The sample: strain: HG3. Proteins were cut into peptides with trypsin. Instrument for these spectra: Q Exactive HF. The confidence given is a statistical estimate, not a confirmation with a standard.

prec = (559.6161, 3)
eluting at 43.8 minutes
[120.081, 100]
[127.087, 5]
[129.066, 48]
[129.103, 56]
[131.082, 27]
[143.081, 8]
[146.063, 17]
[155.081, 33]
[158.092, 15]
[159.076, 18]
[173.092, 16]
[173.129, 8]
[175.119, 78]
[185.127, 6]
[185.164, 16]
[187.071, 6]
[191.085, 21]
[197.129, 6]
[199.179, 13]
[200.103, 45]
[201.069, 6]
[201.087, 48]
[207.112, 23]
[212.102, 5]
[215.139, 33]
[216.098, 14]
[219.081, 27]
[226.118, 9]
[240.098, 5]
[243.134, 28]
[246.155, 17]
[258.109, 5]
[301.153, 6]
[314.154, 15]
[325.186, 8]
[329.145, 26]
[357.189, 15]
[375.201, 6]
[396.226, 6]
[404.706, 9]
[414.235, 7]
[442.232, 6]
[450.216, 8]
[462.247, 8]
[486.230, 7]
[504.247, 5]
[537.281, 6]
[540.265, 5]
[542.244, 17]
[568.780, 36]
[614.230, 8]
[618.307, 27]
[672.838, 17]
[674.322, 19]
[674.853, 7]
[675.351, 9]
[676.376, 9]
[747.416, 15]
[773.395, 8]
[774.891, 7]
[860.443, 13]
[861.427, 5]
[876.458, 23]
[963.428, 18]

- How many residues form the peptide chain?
  17 residues long.

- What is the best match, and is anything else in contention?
  GAAELVGVGDDRGSAFR [near certain]

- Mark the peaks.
  - 175.119: y1
- 537.281: y5
- 404.706: y7^2+
- 540.265: y10^2+
- 568.780: y11^2+
- 618.307: y12^2+
- 674.853: y13^2+
- 774.891: y15^2+
- 129.066: b2
- 200.103: b3
- 329.145: b4
- 442.232: b5
- 158.092: y1-NH3
- 462.247: y4-H2O
- 963.428: y9-NH3
- 301.153: a4
- 414.235: a5
- 216.098: GSA internal
- 120.081: imm(F)
- 675.351: y13^2+ isotope

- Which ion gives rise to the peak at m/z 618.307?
  Ion y12^2+ is the peak at m/z 618.307: the last 12 residues (VGVGDDRGSAFR), charge 2+.

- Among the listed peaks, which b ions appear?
  b2, b3, b4 and b5.

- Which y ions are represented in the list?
  y1, y5, y7, y10, y11, y12, y13 and y15.

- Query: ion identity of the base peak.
  That peak, m/z 120.081, is imm(F): the immonium ion of phenylalanine.